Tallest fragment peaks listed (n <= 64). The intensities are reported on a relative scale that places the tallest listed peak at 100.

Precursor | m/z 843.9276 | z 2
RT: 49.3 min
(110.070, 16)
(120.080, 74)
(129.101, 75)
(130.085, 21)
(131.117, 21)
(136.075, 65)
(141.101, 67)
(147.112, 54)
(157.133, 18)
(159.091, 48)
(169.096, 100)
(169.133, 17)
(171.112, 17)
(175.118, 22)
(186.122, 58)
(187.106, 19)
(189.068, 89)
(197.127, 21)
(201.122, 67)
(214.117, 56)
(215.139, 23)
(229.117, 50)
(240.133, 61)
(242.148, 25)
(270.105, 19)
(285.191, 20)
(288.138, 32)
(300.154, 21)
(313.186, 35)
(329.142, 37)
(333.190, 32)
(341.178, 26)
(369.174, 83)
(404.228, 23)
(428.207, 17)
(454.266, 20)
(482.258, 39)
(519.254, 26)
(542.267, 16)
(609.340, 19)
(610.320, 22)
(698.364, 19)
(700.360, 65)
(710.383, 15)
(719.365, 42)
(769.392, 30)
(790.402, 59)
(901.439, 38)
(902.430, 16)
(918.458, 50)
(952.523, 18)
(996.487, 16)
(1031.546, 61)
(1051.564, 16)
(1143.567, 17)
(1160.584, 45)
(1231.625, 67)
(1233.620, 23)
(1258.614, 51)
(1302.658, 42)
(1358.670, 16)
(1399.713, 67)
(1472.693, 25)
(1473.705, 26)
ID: MGVPAAELQASIDAWK (prob. 0.99)
PTMs: none
Formula: C75H119N19O23S
Precursor error: -2.4 ppm
Bond coverage: 13 of 15
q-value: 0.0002
Neutral mass: 1685.841 Da
Residues the ladder does not order: M1-G2, S11-I12
Ion assignments: {"y1-H2O": 129.101, "y1-NH3": 130.085, "y1": 147.112, "imm(W)": 159.091, "b2": 189.068, "int PAA": 240.133, "b3": 288.138, "int IDA": 300.154, "int LQA": 313.186, "y2": 333.190, "int PAAE": 369.174, "y3": 404.228, "int PAAEL": 482.258, "y4": 519.254, "int PAAELQ": 610.320, "y13++": 700.360, "y6": 719.365, "b8": 769.392, "y7": 790.402, "y8-NH3": 901.439, "y8": 918.458, "y9": 1031.546, "y10-NH3": 1143.567, "y10": 1160.584, "y11": 1231.625, "y12": 1302.658, "y13": 1399.713}

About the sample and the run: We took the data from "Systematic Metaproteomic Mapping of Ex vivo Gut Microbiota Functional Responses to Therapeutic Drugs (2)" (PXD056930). The sample: organism: human gut metagenome; material: feces (ex vivo cultured gut microbiota). Digestion: trypsin. Fragmentation was carried out by HCD, with Orbitrap Exploris 480 as the instrument.